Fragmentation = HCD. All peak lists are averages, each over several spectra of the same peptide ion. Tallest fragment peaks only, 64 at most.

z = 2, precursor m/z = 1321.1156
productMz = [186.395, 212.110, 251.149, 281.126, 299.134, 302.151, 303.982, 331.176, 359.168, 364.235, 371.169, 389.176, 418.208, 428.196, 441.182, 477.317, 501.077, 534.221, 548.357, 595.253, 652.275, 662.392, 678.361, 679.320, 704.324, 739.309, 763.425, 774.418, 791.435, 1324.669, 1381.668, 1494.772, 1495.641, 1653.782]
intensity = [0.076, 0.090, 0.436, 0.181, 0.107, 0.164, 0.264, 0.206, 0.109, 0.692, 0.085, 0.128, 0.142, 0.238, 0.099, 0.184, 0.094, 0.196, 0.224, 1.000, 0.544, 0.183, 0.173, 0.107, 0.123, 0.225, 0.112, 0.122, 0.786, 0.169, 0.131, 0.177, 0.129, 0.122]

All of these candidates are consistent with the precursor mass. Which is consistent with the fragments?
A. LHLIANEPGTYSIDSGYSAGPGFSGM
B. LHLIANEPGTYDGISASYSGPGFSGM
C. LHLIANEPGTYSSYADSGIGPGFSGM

Answer: B

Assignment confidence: firm, 99%
Assignments:
251.149	b2
299.134	int SGPG
302.151	int PGF
359.168	int GPGF
364.235	b3
389.176	int PGFS
441.182	y4
477.317	b4
534.221	int PGTYD
548.357	b5
595.253	y6
652.275	y7
662.392	b6
739.309	y8
774.418	b7-NH3
791.435	b7
1324.669	b12
1381.668	b13
1494.772	b14